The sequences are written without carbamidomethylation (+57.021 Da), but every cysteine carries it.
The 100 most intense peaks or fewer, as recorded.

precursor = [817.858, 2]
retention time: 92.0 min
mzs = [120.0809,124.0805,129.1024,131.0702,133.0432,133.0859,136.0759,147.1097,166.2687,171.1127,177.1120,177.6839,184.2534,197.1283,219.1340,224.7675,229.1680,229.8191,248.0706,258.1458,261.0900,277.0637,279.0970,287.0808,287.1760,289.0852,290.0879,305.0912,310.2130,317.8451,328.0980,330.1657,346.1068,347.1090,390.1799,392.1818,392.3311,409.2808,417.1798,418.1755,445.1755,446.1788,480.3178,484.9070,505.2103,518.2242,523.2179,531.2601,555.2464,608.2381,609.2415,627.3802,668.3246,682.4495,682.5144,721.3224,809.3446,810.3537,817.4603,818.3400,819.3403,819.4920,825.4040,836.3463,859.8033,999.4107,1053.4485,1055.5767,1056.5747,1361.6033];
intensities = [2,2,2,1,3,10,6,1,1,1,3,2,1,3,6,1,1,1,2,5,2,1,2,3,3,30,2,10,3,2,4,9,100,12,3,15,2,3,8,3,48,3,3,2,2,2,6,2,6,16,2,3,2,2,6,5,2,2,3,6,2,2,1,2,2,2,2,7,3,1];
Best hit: [Formyl]-EMGVYLDYICSGLS (fairly high, 90%)
Modified residues: formylation on the N-terminus
Formula: C71H107N15O25S2
Monoisotopic mass: 1633.7004 Da
Cleavages seen: 9 of 13
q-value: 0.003
Protein match: Allophycocyanin beta chain (apcB, Q01952)
Protein positions: 148-161
Neutral mass: 1633.701 Da
Residues whose order the peaks leave open: E1-M2, C10-G12, L13-S14
Ions assigned:
133.0432	imm(C(cam))
136.0759	imm(Y)
171.1127	internal-GL
219.1340	y2
248.0706	internal-CS
258.1458	y3-H2O
261.0900	a2
279.0970	internal-DY
287.0808	internal-CSG-H2O
289.0852	b2
290.0879	b2 isotope
305.0912	internal-CSG
328.0980	b3-H2O
346.1068	b3
347.1090	b3 isotope
392.1818	internal-YLD
417.1798	a4
418.1755	internal-ICSG
445.1755	b4
446.1788	b4 isotope
505.2103	y5-H2O
523.2179	y5
555.2464	internal-YLDY
608.2381	b5
609.2415	b5 isotope
721.3224	b6
809.3446	parent-NH3^2
836.3463	b7
999.4107	b8

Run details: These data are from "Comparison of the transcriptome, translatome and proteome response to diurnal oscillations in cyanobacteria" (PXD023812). Sample: Synechocystis sp. PCC 6803 substr. GT-I. The sample: strain: PCC 6803 substrain GT-I; material: cells; medium: BG-11; setting: turbidostat photobioreactor, artificial day-night light regime, 7% CO2. Peptides were produced with trypsin as the protease. Tandem mass spectra were obtained on Q Exactive HF by means of HCD fragmentation.